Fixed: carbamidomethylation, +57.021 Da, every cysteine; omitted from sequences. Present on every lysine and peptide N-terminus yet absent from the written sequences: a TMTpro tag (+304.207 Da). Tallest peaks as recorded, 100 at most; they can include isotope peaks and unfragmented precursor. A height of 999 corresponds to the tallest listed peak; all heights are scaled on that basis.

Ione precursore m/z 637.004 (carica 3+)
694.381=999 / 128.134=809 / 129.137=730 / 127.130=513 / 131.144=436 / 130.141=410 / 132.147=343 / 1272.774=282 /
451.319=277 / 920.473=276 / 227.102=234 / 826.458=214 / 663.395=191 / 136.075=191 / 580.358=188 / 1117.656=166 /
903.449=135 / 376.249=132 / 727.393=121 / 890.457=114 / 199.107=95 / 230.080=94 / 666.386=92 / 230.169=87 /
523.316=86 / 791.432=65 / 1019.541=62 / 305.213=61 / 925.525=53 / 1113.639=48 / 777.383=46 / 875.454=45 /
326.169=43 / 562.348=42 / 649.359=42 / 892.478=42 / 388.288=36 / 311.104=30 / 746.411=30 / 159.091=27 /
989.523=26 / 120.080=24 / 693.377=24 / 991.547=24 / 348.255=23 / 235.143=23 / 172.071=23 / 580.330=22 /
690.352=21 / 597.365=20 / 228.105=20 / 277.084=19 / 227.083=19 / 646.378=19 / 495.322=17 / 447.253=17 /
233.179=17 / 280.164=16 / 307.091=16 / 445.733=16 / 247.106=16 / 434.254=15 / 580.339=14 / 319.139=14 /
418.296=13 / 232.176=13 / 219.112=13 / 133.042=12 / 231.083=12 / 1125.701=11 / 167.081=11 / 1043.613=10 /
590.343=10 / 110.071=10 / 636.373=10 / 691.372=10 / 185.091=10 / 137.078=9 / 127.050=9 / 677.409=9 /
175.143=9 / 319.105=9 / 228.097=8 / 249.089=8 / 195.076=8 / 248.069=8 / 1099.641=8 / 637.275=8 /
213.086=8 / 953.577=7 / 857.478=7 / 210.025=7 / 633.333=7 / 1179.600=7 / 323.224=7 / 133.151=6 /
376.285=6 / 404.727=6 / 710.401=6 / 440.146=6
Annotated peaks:
120.080 → F immonium
127.130 → reporter ion
128.134 → reporter ion
129.137 → reporter ion
130.141 → reporter ion
131.144 → reporter ion
132.147 → reporter ion
133.151 → reporter ion
136.075 → Y immonium
137.078 → Y immonium 13C
172.071 → int(GN)
199.107 → int(PE-CO)
227.102 → int(PE)
228.105 → int(PE) 13C
249.089 → int(M[+15.9949]E-CO)
277.084 → int(M[+15.9949]E)
305.213 → tag ion
311.104 → int(YM[+15.9949])
319.139 → int(FGN)
326.169 → int(PEV)
348.255 → a1
376.249 → b1
440.146 → int(YM[+15.9949]E)
445.733 → y4++
451.319 → y1
495.322 → a2
523.316 → b2
562.348 → y2-H2O
580.339 → b3
580.358 → y2
663.395 → y3-CH4SO
666.386 → a4
694.381 → b4
727.393 → y3
791.432 → b5
826.458 → y4-CH4SO
890.457 → y4
892.478 → a6
903.449 → b6-NH3
920.473 → b6
925.525 → y5-CH4SO
989.523 → y5
991.547 → a7
1019.541 → b7
Peptide: AFGNPEVYM[+15.9949]EK (confident)
Modified residues: oxidation on M9; Chemical formula: C74[13C]14H135N15[15N]4O25S; Observed mass: 1907.990 Da

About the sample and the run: The digesting enzyme was trypsin. The measurements were made on Orbitrap Exploris 480. Charge deconvolution was applied to those fragments whose charge was readable.